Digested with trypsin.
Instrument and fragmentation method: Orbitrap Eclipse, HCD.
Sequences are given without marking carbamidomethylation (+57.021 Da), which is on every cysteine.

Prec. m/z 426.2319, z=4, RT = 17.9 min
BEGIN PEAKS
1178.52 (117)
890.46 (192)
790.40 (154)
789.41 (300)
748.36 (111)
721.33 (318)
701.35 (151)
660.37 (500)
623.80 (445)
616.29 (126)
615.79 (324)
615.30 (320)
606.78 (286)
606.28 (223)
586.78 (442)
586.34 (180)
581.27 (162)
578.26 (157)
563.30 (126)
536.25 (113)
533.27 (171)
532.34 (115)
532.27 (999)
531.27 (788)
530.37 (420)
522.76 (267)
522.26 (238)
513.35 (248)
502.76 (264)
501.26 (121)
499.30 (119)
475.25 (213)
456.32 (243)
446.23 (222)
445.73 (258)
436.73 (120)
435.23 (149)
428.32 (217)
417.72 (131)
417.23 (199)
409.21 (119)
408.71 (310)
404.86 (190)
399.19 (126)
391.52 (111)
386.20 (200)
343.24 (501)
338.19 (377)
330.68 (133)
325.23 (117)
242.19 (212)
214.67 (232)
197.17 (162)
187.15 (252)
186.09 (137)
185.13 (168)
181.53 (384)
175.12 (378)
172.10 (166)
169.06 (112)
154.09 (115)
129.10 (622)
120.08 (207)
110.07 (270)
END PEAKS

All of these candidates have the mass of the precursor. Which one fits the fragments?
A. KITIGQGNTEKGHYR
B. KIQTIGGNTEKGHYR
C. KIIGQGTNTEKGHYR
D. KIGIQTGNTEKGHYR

KITIGQGNTEKGHYR (A). Matched b and y ions by option: 16 for A, 12 for B, 11 for C and 12 for D.

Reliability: 99%
Marked peaks:
mz,ion
110.07,imm H
175.12,y(1)
186.09,GQ internal
242.19,b(2)
325.23,b(3)-H2O
330.68,y(5)^2+
338.19,y(2)
343.24,b(3)
386.20,y(6)-H2O^2+
428.32,a(4)
436.73,y(7)-H2O^2+
445.73,y(7)^2+
456.32,b(4)
475.25,y(3)
502.76,y(8)^2+
513.35,b(5)
522.26,y(9)-H2O^2+
522.76,y(9)-NH3^2+
531.27,y(9)^2+
532.27,y(4)
586.78,y(10)-NH3^2+
615.30,y(11)-NH3^2+
615.79,y(11)-NH3^2+ M+1
623.80,y(11)^2+
660.37,y(5)
789.41,y(6)
890.46,y(7)